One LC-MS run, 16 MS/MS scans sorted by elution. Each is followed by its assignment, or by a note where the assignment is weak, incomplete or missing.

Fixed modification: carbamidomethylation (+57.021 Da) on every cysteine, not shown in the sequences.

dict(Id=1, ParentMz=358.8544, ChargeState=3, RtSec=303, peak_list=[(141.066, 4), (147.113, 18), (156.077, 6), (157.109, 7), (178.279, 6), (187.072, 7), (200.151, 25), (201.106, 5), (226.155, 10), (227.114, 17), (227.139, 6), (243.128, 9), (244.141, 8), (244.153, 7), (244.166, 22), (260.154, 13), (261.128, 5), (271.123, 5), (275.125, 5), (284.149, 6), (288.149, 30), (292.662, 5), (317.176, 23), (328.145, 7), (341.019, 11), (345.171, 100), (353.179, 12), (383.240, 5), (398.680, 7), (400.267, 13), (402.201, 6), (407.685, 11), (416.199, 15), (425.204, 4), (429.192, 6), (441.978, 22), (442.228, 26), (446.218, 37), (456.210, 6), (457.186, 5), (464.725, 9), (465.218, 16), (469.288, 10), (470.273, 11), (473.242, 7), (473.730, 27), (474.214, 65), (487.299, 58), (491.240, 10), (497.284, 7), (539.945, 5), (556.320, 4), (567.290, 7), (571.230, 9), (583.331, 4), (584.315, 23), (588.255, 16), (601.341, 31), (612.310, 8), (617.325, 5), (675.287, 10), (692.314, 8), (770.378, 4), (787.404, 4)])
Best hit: RMGENSRPK
Confidence: 99%
Formula: C42H75N17O14S | Theoretical neutral mass: 1073.5400 Da | Intensity explained: 68%
Fragment annotation:
147.113	y1
187.072	internal GE
226.155	y2-H2O
227.139	y2-NH3
244.141	internal SR
244.153	y4²⁺
244.166	y2
260.154	a2
271.123	b2-NH3
288.149	b2
292.662	y5-NH3²⁺
317.176	a3
328.145	b3-NH3
345.171	b3
353.179	precursor-NH3³⁺
383.240	y3-NH3
400.267	y3
407.685	b7-NH3²⁺
416.199	b7²⁺
446.218	a4
457.186	b4-NH3
464.725	b8²⁺
469.288	y4-H2O
470.273	y4-NH3
474.214	b4
487.299	y4
571.230	b5-NH3
583.331	y5-H2O
584.315	y5-NH3
588.255	b5
601.341	y5
675.287	b6
770.378	y7-NH3
787.404	y7

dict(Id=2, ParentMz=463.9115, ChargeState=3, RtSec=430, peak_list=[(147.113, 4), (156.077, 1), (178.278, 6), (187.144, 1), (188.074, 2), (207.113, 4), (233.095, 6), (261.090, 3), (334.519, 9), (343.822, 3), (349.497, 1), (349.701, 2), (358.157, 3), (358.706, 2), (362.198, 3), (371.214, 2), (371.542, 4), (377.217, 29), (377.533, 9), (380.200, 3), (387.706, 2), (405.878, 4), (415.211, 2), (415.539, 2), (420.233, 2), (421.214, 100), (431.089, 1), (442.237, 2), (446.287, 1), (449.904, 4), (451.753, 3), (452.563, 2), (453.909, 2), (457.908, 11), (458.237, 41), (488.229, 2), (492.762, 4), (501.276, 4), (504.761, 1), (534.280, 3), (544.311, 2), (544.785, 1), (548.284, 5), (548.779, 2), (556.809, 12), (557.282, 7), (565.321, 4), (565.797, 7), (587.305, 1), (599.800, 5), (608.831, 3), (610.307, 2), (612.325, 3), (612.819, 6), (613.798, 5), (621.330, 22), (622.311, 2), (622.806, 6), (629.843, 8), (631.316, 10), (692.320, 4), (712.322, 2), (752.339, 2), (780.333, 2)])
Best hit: MEARPRRQSMK
Confidence: 90%
Formula: C55H100N22O16S2 | Theoretical neutral mass: 1388.7129 Da | Intensity explained: 38%
Fragment annotation:
147.113	y1
233.095	a2
261.090	b2
377.217	y9³⁺
420.233	y10³⁺
451.753	y7²⁺
457.908	precursor-H2O³⁺
458.237	precursor-NH3³⁺
488.229	b4
504.761	b8-NH3²⁺
556.809	y9-NH3²⁺
565.321	y9²⁺
613.798	b10-NH3²⁺
621.330	y10-NH3²⁺
622.311	b10²⁺
629.843	y10²⁺

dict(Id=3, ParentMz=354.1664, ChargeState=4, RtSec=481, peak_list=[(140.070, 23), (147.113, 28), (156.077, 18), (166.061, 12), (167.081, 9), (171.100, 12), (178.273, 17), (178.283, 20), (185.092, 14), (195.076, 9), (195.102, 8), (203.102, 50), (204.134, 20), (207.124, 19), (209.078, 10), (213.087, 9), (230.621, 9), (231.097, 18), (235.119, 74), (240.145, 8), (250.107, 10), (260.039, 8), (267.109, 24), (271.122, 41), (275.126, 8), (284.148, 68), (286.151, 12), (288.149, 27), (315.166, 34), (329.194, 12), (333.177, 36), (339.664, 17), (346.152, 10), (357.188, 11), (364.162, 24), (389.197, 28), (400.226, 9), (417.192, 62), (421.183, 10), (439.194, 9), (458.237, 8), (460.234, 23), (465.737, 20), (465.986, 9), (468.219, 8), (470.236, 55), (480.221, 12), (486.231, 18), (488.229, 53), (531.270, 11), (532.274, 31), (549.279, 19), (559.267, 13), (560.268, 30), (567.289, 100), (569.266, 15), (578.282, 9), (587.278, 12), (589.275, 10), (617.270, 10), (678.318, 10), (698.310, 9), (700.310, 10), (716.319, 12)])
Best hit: MREAETEPHEGK
Confidence: 99%
Formula: C57H92N18O22S | Theoretical neutral mass: 1412.6354 Da | Intensity explained: 69%
Fragment annotation:
147.113	y1
203.102	internal ET-CO
204.134	y2
207.124	internal PH-CO
213.087	internal ET-H2O
231.097	internal ET
235.119	internal PH
267.109	internal HE
271.122	b2-NH3
284.148	y5²⁺
286.151	internal RE
288.149	b2
315.166	y3-H2O
333.177	y3
339.664	y6-H2O²⁺
346.152	internal EPH-H2O
357.188	internal REA
364.162	internal EPH
389.197	a3
417.192	b3
421.183	internal PHEG
460.234	a4
470.236	y4
486.231	internal REAE
488.229	b4
549.279	y5-H2O
567.289	y5
589.275	a5
617.270	b5
678.318	y6-H2O
700.310	b6-H2O

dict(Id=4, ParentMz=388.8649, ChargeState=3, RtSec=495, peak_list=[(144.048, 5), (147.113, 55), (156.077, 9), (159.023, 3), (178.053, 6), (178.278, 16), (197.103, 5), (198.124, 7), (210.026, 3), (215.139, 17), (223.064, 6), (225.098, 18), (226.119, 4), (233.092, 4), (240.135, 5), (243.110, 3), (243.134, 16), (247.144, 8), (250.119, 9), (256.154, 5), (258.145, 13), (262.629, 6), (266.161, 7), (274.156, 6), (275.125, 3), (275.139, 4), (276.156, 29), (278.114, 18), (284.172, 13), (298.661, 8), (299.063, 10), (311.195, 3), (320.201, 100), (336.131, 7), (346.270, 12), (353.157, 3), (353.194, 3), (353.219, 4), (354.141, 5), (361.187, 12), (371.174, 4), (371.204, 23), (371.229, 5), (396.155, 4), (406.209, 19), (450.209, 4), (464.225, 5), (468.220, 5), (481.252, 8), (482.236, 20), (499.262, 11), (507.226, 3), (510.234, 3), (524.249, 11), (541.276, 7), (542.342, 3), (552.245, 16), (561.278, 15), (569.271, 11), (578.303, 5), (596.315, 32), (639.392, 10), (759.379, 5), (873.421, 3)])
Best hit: KYNYPQSHK
Confidence: 99%
Formula: C53H77N15O15 | Theoretical neutral mass: 1163.5724 Da | Intensity explained: 38%
Fragment annotation:
147.113	y1
266.161	y2-H2O
274.156	b2-H2O
275.139	b2-NH3
284.172	y2
298.661	y5²⁺
353.157	internal QSH
353.194	y3-H2O
371.204	y3
406.209	b3
450.209	internal PQSH
481.252	y4-H2O
482.236	y4-NH3
499.262	y4
510.234	y8-NH3²⁺
541.276	a4
552.245	b4-NH3
569.271	b4
578.303	y5-H2O
596.315	y5
759.379	y6
873.421	y7

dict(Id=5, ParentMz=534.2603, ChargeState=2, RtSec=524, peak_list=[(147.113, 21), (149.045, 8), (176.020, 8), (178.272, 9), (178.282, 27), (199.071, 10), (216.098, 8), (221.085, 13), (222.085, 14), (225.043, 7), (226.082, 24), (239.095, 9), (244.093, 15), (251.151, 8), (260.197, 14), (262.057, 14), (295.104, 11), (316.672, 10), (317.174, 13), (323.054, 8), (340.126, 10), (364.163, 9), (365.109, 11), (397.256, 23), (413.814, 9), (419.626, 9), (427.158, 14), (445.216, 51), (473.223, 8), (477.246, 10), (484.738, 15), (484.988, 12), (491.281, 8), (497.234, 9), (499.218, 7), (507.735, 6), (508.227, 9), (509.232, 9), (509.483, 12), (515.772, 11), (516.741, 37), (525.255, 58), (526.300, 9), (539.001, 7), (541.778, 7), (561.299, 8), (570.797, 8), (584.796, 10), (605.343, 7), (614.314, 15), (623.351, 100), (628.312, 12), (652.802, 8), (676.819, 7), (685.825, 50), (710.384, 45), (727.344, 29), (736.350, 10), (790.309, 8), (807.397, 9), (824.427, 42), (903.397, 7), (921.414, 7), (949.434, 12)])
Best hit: ENNSPEHLK
Confidence: 99%
Formula: C44H70N14O17 | Theoretical neutral mass: 1066.5043 Da | Intensity explained: 44%
Fragment annotation:
147.113	y1
216.098	a2
226.082	b2-H2O
244.093	b2
251.151	internal HL
260.197	y2
340.126	b3-H2O
364.163	internal PEH
397.256	y3
427.158	b4-H2O
477.246	internal PEHL
525.255	precursor-H2O²⁺
526.300	y4
605.343	y5-H2O
623.351	y5
710.384	y6
790.309	b7-H2O
807.397	y7-NH3
824.427	y7
903.397	b8-H2O
921.414	b8

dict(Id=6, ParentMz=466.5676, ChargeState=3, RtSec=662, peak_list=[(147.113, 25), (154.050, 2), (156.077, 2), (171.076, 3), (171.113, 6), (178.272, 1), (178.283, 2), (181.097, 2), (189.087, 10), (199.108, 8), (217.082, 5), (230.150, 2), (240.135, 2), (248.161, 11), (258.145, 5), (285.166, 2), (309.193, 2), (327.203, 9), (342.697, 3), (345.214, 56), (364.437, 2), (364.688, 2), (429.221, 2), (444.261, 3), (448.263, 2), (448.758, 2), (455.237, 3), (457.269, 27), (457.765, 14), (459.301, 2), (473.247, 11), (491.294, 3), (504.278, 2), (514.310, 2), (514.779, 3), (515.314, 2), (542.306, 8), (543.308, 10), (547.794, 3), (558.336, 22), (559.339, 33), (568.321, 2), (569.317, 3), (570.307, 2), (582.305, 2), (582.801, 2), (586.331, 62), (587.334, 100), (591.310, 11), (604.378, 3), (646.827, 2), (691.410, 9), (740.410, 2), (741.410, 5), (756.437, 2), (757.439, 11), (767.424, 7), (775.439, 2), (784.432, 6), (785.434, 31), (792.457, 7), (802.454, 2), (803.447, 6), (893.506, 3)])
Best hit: SESSNTTSLTRSK
Confidence: 90%
Formula: C54H96N18O25 | Theoretical neutral mass: 1396.6794 Da | Intensity explained: 14%
Fragment annotation:
147.113	y1
189.087	a2
217.082	b2
491.294	y4
504.278	y9²⁺
547.794	y10²⁺
582.305	y11-H2O²⁺
582.801	y11-NH3²⁺
591.310	y11²⁺
604.378	y5
646.827	y12-H2O²⁺
691.410	y6
775.439	y7-NH3
792.457	y7
893.506	y8

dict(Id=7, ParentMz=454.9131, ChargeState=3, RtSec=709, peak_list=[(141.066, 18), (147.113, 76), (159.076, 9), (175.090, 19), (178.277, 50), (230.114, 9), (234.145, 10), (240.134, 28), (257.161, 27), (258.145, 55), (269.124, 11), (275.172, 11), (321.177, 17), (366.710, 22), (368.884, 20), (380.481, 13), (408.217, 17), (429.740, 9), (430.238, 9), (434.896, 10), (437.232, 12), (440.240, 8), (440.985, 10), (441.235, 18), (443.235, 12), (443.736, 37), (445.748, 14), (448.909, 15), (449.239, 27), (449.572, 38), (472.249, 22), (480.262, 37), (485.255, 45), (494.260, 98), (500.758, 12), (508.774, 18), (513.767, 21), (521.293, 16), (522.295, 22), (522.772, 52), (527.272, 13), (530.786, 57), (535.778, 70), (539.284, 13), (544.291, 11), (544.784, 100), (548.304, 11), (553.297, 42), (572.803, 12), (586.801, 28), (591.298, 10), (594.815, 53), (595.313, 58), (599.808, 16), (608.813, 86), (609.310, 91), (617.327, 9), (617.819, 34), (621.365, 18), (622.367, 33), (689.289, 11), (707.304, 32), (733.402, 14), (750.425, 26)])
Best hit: RRWGASTATTQK
Confidence: 90%
Formula: C57H95N21O18 | Theoretical neutral mass: 1361.7164 Da | Intensity explained: 54%
Fragment annotation:
141.066	internal AS-H2O
147.113	y1
159.076	internal AS
230.114	internal TQ
257.161	y2-H2O
258.145	y2-NH3
275.172	y2
408.217	b7²⁺
443.736	b8²⁺
448.909	precursor-H2O³⁺
449.239	precursor-NH3³⁺
449.572	precursor-NH3³⁺+i
485.255	b9-H2O²⁺
494.260	b9²⁺
535.778	b10-H2O²⁺
539.284	b4-NH3
544.784	b10²⁺
548.304	y5
594.815	y11-H2O²⁺
595.313	y11-H2O²⁺+i
599.808	b11-H2O²⁺
608.813	b11²⁺
609.310	b11²⁺+i

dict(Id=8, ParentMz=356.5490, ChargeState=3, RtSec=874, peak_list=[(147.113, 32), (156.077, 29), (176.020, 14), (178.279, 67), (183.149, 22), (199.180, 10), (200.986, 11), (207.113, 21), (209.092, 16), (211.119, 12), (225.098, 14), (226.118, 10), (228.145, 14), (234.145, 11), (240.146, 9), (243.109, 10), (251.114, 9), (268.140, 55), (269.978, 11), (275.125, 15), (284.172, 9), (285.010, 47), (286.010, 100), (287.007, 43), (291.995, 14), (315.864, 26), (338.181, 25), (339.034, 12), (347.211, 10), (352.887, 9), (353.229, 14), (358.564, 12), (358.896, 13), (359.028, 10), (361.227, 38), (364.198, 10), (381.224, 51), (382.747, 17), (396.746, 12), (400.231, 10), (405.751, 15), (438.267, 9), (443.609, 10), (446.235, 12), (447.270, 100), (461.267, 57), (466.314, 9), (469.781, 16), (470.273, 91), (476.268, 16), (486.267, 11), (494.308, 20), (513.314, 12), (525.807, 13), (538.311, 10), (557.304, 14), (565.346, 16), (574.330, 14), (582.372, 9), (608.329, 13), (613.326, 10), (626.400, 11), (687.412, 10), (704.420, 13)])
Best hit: (pyro)-QRLLARAEK
Confidence: 99%
Formula: C46H82N16O13 | Theoretical neutral mass: 1066.6247 Da | Intensity explained: 28%
Fragment annotation:
147.113	y1
240.146	a2
251.114	b2-NH3
268.140	b2
353.229	a3
361.227	b6²⁺
364.198	b3-NH3
381.224	b3
396.746	b7²⁺
461.267	b8²⁺
466.314	a4
486.267	y4-NH3
494.308	b4
557.304	y5-NH3
565.346	b5
574.330	y5
687.412	y6
704.420	b6-NH3

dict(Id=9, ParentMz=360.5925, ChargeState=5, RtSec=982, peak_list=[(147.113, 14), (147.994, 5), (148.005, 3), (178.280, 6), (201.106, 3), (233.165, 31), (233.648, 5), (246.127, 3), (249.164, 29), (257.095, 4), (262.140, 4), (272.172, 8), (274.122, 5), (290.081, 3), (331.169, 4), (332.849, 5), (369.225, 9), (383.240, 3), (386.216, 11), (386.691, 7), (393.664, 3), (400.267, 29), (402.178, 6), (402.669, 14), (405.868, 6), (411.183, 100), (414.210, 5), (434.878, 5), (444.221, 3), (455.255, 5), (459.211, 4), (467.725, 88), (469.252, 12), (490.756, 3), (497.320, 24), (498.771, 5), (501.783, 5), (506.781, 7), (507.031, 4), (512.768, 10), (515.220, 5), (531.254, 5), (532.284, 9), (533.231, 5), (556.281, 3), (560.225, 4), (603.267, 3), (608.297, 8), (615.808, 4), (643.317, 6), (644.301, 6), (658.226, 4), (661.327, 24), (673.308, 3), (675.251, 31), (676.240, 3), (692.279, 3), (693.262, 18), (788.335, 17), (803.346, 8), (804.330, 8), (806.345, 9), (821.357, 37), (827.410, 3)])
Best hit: SSRAEVRTHYDPPRK
Confidence: 90%
Formula: C76H123N27O24 | Theoretical neutral mass: 1797.9234 Da | Intensity explained: 17%
Fragment annotation:
147.113	y1
249.164	y4²⁺
331.169	b3
383.240	y3-NH3
400.267	y3
434.878	b11³⁺
497.320	y4
512.768	b9²⁺
531.254	b5

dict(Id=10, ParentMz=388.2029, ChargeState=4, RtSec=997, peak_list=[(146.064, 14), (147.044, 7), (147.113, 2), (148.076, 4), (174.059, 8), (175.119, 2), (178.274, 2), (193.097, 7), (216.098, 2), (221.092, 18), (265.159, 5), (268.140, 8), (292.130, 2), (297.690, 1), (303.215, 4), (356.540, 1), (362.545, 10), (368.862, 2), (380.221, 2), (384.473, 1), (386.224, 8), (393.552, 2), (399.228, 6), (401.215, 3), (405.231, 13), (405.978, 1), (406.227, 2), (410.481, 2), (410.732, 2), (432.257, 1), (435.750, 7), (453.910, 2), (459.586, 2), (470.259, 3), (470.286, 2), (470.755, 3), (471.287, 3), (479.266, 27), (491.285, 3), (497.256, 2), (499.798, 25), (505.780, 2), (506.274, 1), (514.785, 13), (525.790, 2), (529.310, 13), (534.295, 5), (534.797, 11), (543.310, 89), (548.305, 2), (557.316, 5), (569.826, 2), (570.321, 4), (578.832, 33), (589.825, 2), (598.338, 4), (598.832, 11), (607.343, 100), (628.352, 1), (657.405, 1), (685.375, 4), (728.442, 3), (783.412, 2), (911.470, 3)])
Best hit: (ac)-MYGASGGRAKPERK
Confidence: 99%
Formula: C65H108N22O20S | Theoretical neutral mass: 1548.7831 Da | Intensity explained: 75%
Fragment annotation:
146.064	a1
147.113	y1
174.059	b1
193.097	internal YG-CO
216.098	internal GAS
221.092	internal YG
265.159	y4²⁺
292.130	internal YGA
303.215	y2
362.545	y10³⁺
386.224	y11³⁺
405.231	y12³⁺
432.257	y3
459.586	y13³⁺
471.287	y8²⁺
491.285	y9-NH3²⁺
499.798	y9²⁺
529.310	y4
534.797	y10-NH3²⁺
543.310	y10²⁺
569.826	y11-H2O²⁺
570.321	y11-NH3²⁺
578.832	y11²⁺
598.338	y12-H2O²⁺
598.832	y12-NH3²⁺
607.343	y12²⁺
657.405	y5
728.442	y6

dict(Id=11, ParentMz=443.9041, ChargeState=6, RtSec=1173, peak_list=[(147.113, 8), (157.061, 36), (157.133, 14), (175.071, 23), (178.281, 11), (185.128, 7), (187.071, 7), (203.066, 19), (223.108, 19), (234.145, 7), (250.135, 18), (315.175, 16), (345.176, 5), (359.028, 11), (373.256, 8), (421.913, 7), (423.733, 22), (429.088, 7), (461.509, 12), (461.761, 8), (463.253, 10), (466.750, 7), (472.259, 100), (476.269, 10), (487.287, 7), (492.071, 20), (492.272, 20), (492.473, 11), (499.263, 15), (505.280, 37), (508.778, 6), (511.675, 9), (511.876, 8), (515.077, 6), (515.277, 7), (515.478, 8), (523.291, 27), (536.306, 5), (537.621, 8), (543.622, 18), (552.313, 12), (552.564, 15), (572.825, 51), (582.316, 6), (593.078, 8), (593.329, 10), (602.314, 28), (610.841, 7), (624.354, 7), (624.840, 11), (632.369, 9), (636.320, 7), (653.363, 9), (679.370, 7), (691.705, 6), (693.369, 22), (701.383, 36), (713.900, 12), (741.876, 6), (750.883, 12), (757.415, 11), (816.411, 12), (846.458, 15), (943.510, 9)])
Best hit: SDSYGGRHHRLALHKPPLHHQSK
Confidence: 90%
Formula: C116H180N42O31 | Theoretical neutral mass: 2657.3800 Da | Intensity explained: 30%
Fragment annotation:
147.113	y1
175.071	a2
203.066	b2
234.145	y2
250.135	y4²⁺
315.175	y8³⁺
345.176	y3-NH3
423.733	y7²⁺
463.253	y8-H2O²⁺
472.259	y8²⁺
499.263	y4
536.306	y9²⁺
582.316	internal PPLHH
636.320	y5
846.458	y7
943.510	y8
Looks chimeric with: ADVDVSGPK/2 at m/z 444.23, with b2 187.071, y5 487.287, y6 602.314, y7 701.383, y8 816.411

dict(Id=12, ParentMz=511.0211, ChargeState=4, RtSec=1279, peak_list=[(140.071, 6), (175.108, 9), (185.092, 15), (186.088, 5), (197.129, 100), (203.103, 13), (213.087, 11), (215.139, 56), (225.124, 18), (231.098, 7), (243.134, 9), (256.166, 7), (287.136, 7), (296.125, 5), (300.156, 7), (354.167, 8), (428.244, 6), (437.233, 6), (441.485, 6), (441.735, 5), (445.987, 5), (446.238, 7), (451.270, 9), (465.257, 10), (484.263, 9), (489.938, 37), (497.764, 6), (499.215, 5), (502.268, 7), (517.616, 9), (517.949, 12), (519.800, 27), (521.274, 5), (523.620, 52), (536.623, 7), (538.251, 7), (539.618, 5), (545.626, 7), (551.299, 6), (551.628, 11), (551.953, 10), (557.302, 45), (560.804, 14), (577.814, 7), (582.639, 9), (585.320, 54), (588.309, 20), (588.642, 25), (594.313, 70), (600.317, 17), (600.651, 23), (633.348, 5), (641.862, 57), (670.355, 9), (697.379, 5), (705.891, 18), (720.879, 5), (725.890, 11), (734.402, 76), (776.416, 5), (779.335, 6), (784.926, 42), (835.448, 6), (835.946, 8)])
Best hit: EIETTGQIMHRAENRKK
Confidence: 50%
Next best: ELETTGQIMHRAENRKK - 50%
The sequence fits with Ile and with Leu.
Fragment annotation, assuming the first:
175.108	internal TT-CO
185.092	internal TT-H2O
186.088	internal GQ
203.103	internal TT
213.087	internal ET-H2O
215.139	a2
225.124	b2-H2O
231.098	internal ET
243.134	b2
287.136	internal TGQ
354.167	b3-H2O
428.244	y10³⁺
451.270	y7²⁺
489.938	y12³⁺
519.800	y8²⁺
523.620	y13³⁺
557.302	y14³⁺
585.320	y9²⁺
600.317	y15³⁺
600.651	y15³⁺+i
633.348	y10-NH3²⁺
641.862	y10²⁺
697.379	y11-NH3²⁺
705.891	y11²⁺
725.890	y12-NH3²⁺
734.402	y12²⁺
776.416	y13-NH3²⁺
784.926	y13²⁺
835.448	y14²⁺
835.946	y14²⁺+i

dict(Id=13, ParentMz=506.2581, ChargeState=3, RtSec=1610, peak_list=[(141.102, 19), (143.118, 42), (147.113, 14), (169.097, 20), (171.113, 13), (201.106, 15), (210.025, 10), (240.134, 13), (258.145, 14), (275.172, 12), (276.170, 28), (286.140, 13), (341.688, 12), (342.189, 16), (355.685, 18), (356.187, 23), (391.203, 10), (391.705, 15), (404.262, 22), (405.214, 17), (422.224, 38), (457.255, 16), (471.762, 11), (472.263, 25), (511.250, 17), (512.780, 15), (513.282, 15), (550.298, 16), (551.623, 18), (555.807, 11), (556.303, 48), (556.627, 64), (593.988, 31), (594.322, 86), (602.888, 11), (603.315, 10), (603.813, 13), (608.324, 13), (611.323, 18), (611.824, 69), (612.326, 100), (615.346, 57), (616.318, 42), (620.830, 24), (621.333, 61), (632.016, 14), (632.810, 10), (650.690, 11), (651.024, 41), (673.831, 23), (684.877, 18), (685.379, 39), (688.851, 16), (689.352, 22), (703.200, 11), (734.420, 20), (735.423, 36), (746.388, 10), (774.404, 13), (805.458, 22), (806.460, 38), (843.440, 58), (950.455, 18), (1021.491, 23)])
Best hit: GLDPLASEDTSRQK
Confidence: 90%
Formula: C62H105N19O25 | Theoretical neutral mass: 1515.7529 Da | Intensity explained: 14%
Fragment annotation:
143.118	a2
147.113	y1
171.113	b2
258.145	a3
275.172	y2
286.140	b3
511.250	y9²⁺
616.318	y11²⁺
673.831	y12²⁺
950.455	y8
1021.491	y9
Looks chimeric with: FKEPAHALAFQQK/3 at m/z 505.61, with b2 276.170, b3 405.214, y4 550.298, y5 621.333, y6 734.420, y7 805.458

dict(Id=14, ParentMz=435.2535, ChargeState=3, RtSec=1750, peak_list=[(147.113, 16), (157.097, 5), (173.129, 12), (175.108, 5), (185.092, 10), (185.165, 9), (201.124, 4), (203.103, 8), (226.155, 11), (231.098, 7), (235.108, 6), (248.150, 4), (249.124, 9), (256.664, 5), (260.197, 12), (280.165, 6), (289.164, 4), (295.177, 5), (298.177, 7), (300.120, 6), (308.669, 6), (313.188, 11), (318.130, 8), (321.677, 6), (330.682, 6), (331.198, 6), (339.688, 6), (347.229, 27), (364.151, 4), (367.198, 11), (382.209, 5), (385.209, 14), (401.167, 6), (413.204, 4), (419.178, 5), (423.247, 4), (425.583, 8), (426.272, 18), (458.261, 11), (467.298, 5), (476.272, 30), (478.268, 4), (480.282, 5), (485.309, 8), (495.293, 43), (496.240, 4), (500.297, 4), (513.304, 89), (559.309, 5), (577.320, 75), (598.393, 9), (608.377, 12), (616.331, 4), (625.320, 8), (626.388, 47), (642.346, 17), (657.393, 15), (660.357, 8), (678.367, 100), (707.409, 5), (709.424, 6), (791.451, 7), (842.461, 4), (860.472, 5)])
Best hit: KPSISITTESLK
Confidence: 99%
Formula: C57H102N14O20 | Theoretical neutral mass: 1302.7395 Da | Intensity explained: 80%
Fragment annotation:
147.113	y1
157.097	b3²⁺
173.129	internal SI-CO
175.108	internal TT-CO
185.092	internal PS
201.124	internal SI
203.103	internal TT
226.155	b2
231.098	internal TE
248.150	b5-H2O²⁺
260.197	y2
280.165	internal PSI-H2O
289.164	y5²⁺
295.177	b3-H2O
298.177	internal PSI
300.120	internal TES-H2O
313.188	b3
318.130	internal TES
330.682	y6-H2O²⁺
339.688	y6²⁺
347.229	y3
385.209	internal PSIS
419.178	internal TTES
426.272	b4
458.261	y4-H2O
476.272	y4
485.309	a5
495.293	b5-H2O
513.304	b5
559.309	y5-H2O
577.320	y5
598.393	a6
608.377	b6-H2O
626.388	b6
660.357	y6-H2O
678.367	y6
709.424	b7-H2O
791.451	y7
860.472	y8-H2O

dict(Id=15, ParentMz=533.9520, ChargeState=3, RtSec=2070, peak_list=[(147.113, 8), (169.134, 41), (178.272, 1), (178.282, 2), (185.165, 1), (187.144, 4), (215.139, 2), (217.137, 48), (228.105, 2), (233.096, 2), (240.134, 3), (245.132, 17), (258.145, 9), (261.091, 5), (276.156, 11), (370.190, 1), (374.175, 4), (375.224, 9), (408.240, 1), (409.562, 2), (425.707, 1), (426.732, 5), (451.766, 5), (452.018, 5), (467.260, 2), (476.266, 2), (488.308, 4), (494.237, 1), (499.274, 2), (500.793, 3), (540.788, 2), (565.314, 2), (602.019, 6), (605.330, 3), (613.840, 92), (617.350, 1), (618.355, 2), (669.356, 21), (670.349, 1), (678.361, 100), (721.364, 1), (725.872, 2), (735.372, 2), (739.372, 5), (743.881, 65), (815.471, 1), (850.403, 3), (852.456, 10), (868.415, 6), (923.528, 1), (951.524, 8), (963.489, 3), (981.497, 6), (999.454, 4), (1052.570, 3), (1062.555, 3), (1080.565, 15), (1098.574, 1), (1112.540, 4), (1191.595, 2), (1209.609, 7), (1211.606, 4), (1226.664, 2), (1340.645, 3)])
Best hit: LMEPERLNEIVEK
Confidence: 99%
Formula: C69H118N18O23S | Theoretical neutral mass: 1598.8338 Da | Intensity explained: 70%
Fragment annotation:
147.113	y1
217.137	a2
233.096	internal ME-CO
245.132	b2
258.145	y2-H2O
261.091	internal ME
276.156	y2
374.175	b3
375.224	y3
409.562	y10³⁺
488.308	y4
500.793	y8²⁺
565.314	y9²⁺
605.330	y10-NH3²⁺
613.840	y10²⁺
617.350	y5
669.356	y11-H2O²⁺
678.361	y11²⁺
735.372	y12-NH3²⁺
739.372	internal PERLNE
743.881	y12²⁺
1112.540	b9
1226.664	y10

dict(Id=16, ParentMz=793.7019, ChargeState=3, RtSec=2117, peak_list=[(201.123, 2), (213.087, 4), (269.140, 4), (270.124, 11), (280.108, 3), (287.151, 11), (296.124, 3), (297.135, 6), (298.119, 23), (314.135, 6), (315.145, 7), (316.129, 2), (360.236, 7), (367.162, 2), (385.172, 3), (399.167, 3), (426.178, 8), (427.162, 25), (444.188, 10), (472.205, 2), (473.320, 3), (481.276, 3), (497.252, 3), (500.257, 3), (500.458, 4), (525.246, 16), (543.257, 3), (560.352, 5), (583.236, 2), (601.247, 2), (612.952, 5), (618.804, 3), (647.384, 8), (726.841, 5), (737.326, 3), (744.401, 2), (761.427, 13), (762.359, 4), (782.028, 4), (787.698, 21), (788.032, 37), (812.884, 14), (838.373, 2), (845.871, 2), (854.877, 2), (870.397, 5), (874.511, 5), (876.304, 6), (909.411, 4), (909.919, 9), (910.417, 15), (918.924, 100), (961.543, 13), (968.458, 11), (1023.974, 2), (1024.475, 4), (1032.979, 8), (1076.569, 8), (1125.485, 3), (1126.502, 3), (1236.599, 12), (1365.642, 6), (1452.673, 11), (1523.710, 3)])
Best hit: QWEVPDTASECDSLNSSIGRK
Confidence: 99%
Formula: C98H155N29O38S | Theoretical neutral mass: 2378.0809 Da | Intensity explained: 89%
Fragment annotation:
201.123	internal SL
213.087	internal PD
287.151	a2
296.124	internal PDT-H2O
297.135	b2-H2O
298.119	b2-NH3
314.135	internal PDT
315.145	b2
316.129	internal WE
360.236	y3
385.172	internal PDTA
426.178	b3-H2O
427.162	b3-NH3
444.188	b3
472.205	internal PDTAS
473.320	y4
481.276	y9²⁺
525.246	b4-H2O
543.257	b4
560.352	y5
601.247	internal PDTASE
618.804	y11²⁺
647.384	y6
726.841	y13²⁺
737.326	b6-H2O
744.401	y7-NH3
761.427	y7
762.359	y14²⁺
787.698	precursor-H2O³⁺
788.032	precursor-NH3³⁺
812.884	y15²⁺
838.373	b7-H2O
870.397	y16²⁺
874.511	y8
909.411	b8-H2O
909.919	y17-H2O²⁺
910.417	y17-NH3²⁺
918.924	y17²⁺
961.543	y9
968.458	y18²⁺
1023.974	y19-H2O²⁺
1024.475	y19-NH3²⁺
1032.979	y19²⁺
1076.569	y10
1125.485	b10-H2O
1236.599	y11
1365.642	y12
1452.673	y13
1523.710	y14

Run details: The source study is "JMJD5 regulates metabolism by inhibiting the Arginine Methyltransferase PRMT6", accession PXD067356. Species listed for the study: Homo sapiens and Mus musculus. The enzyme used for digestion was trypsin. The measurements used Orbitrap Fusion Lumos as the mass spectrometer and HCD for fragmentation.